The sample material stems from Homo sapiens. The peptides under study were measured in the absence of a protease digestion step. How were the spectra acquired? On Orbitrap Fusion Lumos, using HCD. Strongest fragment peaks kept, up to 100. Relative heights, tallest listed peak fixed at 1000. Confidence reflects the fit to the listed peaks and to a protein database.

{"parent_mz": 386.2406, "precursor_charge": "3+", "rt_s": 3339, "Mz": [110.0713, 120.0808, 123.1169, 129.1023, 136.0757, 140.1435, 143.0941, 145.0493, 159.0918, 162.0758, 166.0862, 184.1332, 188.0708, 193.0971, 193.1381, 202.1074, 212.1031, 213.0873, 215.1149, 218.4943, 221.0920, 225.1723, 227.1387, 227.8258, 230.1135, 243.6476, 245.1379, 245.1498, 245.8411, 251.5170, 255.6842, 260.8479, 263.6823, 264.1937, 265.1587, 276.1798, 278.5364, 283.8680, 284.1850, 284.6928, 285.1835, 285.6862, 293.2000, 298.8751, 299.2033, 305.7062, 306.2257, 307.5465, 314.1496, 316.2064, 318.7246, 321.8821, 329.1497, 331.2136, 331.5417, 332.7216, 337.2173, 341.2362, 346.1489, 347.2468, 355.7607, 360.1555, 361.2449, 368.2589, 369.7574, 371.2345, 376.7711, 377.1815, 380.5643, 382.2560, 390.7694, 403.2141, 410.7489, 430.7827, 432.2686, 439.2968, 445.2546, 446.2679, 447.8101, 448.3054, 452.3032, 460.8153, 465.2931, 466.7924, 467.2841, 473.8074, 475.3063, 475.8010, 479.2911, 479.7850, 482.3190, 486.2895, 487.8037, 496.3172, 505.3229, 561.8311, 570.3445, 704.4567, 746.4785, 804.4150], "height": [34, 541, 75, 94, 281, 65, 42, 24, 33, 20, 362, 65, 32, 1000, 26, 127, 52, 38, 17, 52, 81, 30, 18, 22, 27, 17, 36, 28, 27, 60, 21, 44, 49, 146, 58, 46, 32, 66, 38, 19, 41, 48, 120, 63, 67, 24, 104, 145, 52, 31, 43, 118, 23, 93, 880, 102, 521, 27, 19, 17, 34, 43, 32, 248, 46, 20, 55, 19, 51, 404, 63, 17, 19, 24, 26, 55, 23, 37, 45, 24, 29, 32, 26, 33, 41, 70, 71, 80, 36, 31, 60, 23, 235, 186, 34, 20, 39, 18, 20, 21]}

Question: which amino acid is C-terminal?
Phenylalanine [F].

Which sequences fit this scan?
- RVRRLVPNF: 95%

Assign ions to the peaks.
166.09	y1 +F
377.18	y3 +PN
284.69	b4²⁺
341.24	b5²⁺ +L
390.77	b6²⁺ +V
439.30	b7²⁺ +P
496.32	b8²⁺ +N
360.16	y3-NH3
120.08	b2-NH3²⁺
276.18	b4-NH3²⁺
332.72	b5-NH3²⁺
382.26	b6-NH3²⁺
430.78	b7-NH3²⁺
487.80	b8-NH3²⁺
380.56	precursor-NH3³⁺

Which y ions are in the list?
y1 and y3.

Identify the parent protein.
Protein BEX4 (BEX4, Q9NWD9), residues 54 to 62.

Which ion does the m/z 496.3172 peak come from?
m/z 496.3172 is identified as b8²⁺, representing the first 8 residues (RVRRLVPN), charge 2+.

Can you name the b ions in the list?
b4, b5, b6, b7 and b8.